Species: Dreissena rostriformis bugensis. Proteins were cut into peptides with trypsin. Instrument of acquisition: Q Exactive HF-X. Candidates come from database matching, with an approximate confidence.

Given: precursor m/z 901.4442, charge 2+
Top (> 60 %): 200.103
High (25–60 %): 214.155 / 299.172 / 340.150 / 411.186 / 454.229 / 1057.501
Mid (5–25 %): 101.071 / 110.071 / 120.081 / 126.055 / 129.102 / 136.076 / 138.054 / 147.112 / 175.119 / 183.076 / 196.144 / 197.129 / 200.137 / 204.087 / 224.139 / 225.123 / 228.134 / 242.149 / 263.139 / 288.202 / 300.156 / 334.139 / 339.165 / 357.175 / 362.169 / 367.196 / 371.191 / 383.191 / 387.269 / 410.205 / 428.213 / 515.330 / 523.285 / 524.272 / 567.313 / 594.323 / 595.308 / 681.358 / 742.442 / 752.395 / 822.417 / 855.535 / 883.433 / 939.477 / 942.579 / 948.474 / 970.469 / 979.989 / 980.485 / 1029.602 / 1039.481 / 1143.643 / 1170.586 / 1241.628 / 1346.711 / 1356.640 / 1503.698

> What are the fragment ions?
{"147.112": "y1+", "367.196": "y3+", "454.229": "y4+", "567.313": "y5+", "681.358": "y6+", "752.395": "y7+", "883.433": "y8+", "970.469": "y9+", "1057.501": "y10+", "1170.586": "y11+", "1241.628": "y12+", "1356.640": "y13+", "1503.698": "y14+", "200.103": "b2+", "299.172": "b3+", "129.102": "y1-H2O+", "1039.481": "y10-H2O+", "183.076": "b2-NH3+", "228.134": "int(QV)", "300.156": "int(DAL)", "334.139": "int(FDA)", "362.169": "int(VFD)", "101.071": "immonium Q", "120.081": "immonium F", "136.076": "immonium Y"}

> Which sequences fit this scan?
{"AQVFDALSSMANISGYK": "99%"}

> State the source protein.
proton-translocating NAD(P)(+) transhydrogenase (DPMN_021025, A0A9D4NLI1, Dreissena polymorpha), residues 178 to 194.

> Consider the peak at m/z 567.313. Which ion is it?
At m/z 567.313: y5+, corresponding to the last 5 residues (ISGYK), charge 1+.

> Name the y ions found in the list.
y1, y3, y4, y5, y6, y7, y8, y9, y10, y11, y12, y13 and y14.